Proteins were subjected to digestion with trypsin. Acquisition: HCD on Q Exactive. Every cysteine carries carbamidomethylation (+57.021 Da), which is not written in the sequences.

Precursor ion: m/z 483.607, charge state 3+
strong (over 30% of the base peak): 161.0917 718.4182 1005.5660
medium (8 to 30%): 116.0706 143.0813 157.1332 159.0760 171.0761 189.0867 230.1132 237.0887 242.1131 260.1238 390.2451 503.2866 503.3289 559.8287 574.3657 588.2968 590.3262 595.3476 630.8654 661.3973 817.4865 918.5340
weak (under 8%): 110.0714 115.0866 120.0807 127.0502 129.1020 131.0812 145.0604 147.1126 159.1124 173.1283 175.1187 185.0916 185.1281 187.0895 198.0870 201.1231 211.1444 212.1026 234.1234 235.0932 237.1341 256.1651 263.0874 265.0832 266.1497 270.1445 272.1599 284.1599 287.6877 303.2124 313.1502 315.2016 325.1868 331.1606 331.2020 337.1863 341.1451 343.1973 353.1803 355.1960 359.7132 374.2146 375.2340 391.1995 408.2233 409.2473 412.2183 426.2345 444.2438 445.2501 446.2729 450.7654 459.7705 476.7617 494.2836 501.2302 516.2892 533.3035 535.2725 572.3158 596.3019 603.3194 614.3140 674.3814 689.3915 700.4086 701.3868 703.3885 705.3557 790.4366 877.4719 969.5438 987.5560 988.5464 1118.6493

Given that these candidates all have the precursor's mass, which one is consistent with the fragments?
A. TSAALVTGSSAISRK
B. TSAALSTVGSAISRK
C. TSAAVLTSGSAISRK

Answer: B

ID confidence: 0.99
Matched peaks:
- 147.1126: y1
- 303.2124: y2
- 390.2451: y3
- 503.3289: y4
- 574.3657: y5
- 287.6877: y5^2
- 661.3973: y6
- 331.2020: y6^2
- 718.4182: y7
- 359.7132: y7^2
- 817.4865: y8
- 409.2473: y8^2
- 918.5340: y9
- 459.7705: y9^2
- 1005.5660: y10
- 503.2866: y10^2
- 1118.6493: y11
- 559.8287: y11^2
- 595.3476: y12^2
- 630.8654: y13^2
- 674.3814: y14^2
- 189.0867: b2
- 260.1238: b3
- 331.1606: b4
- 444.2438: b5
- 129.1020: y1-H2O
- 700.4086: y7-H2O
- 701.3868: y7-NH3
- 450.7654: y9-H2O^2
- 987.5560: y10-H2O
- 988.5464: y10-NH3
- 494.2836: y10-H2O^2
- 171.0761: b2-H2O
- 242.1131: b3-H2O
- 313.1502: b4-H2O
- 426.2345: b5-H2O
- 614.3140: b7-H2O
- 161.0917: a2
- 115.0866: internal AA-CO
- 127.0502: internal GS-H2O
- 131.0812: internal SA-CO
- 143.0813: internal AA
- 145.0604: internal GS
- 157.1332: internal AL-CO
- 159.0760: internal SA
- 173.1283: internal LS-CO
- 185.1281: internal AL
- 201.1231: internal LS
- 212.1026: internal SAA-H2O
- 230.1132: internal SAA
- 256.1651: internal AAL
- 272.1599: internal ALS
- 343.1973: internal SAAL